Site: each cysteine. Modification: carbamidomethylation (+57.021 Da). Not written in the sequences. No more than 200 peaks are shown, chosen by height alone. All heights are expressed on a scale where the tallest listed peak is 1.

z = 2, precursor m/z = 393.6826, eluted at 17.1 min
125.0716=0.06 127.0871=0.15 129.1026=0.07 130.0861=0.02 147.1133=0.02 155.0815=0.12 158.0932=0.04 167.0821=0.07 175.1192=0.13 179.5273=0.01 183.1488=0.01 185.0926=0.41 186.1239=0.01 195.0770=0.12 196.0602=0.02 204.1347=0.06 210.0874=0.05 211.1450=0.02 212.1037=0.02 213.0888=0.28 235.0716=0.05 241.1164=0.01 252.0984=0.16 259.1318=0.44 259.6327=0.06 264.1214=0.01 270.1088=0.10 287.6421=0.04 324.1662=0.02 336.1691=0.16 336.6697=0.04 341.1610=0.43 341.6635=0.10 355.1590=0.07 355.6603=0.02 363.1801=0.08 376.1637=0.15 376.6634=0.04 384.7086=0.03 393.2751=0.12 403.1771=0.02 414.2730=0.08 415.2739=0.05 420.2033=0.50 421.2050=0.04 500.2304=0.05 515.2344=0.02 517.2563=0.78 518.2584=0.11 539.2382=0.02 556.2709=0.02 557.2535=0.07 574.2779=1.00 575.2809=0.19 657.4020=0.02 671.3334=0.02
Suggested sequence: DPGPGGMR (confidence 99%)
Elemental formula: C31H51N11O11S
Error: +2.1 ppm
Intensity explained: 76%
Protein match: Glucose-6-phosphate 1-dehydrogenase (zwf, Q578Q7)
Organism: Brucella abortus
Residues the ladder does not order: G6-M7
Assigned peaks:
ion	m/z
y6	574.2779
y5	517.2563
y4	420.2033
y5++	259.1318
a2	185.0926
b2	213.0888
y6 M+1	575.2809
y7++	336.1691
b3-H2O	252.0984
PG-CO internal	127.0871
y1	175.1192
PG internal	155.0815
b2-H2O	195.0770
y5 M+1	518.2584
b3	270.1088
y3	363.1801
y6-NH3	557.2535
y5++ M+1	259.6327
y5-NH3	500.2304
y4 M+1	421.2050
y6++	287.6421
y1-NH3	158.0932
y7++ M+1	336.6697
y7	671.3334
y4-NH3	403.1771
GPG internal	212.1037

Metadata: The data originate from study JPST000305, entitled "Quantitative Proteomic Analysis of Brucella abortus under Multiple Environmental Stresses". In terms of species, the sample is from Brucella abortus. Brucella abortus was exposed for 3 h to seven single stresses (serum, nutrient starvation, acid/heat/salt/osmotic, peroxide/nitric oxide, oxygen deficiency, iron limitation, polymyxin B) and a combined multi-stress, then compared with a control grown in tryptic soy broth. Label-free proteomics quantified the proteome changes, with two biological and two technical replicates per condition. Conditions of this sample: strain: 104-M; material: cells. Digestion was done with trypsin. The instrument in this experiment was Q Exactive.